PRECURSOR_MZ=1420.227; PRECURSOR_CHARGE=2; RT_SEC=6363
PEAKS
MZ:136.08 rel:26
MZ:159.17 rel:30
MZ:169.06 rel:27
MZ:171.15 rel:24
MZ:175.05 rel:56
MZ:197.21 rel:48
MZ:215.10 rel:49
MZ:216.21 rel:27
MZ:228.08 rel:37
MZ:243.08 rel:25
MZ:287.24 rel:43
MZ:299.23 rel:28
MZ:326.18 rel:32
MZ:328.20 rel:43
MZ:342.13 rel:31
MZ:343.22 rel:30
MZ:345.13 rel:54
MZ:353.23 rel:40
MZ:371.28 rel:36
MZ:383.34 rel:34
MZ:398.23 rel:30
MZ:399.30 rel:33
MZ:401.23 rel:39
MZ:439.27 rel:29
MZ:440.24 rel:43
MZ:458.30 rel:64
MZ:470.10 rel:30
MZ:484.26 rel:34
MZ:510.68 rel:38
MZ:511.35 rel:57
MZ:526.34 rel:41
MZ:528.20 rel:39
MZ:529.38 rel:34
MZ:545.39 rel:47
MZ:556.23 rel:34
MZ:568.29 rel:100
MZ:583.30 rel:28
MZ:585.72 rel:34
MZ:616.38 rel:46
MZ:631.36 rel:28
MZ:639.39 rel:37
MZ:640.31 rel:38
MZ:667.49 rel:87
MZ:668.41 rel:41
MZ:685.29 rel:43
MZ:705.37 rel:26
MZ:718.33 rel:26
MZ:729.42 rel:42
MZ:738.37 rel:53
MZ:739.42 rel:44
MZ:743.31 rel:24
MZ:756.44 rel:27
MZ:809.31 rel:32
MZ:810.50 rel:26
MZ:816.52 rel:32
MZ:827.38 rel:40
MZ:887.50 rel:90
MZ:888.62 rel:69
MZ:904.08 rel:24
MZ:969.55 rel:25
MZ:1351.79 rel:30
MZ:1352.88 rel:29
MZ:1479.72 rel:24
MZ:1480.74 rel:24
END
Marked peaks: imm Y 136.08; y1+ 175.05; a2+ 215.10; b2+ 243.08; b3-H2O+ 326.18; y3+ 345.13; b4+ 401.23; y4-H2O+ or b5-H2O+ 440.24; y4+ 458.30; y5+ 545.39; b7-H2O+ 568.29; y6+ 616.38; b8+ 685.29; y7+ 729.42; b9-H2O+ 738.37; b9+ 756.44; y8+ 816.52; b10+ 827.38; y9+ 887.50; y13+ 1351.79; y13+ isotope 1352.88; y15+ 1479.72; y15+ isotope 1480.74
Candidate peptides:
- ELTGGAGVAAVYDGVGATTFDASLASLAVR (confidence 0.99)
Calculated monoisotopic mass: 2838.4400 Da
Explained intensity: 41%
Backbone bonds with an ion: 15 of 29
Residues whose order the peaks leave open: E1-L2, T3-G4, G5-V8, V11-V15, G16-A17, T18-D21, A28-V29

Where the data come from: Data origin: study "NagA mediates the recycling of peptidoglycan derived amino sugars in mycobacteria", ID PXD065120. The sample material stems from Mycolicibacterium smegmatis. The sample: material: whole cells; medium: Middlebrook 7H9; time: mid-exponential phase (OD600 0.8); genotype: wild type. The protein sample was treated with trypsin for digestion. Tandem mass spectra were obtained on Orbitrap Fusion. Expect fragment mass errors of up to 0.5 m/z.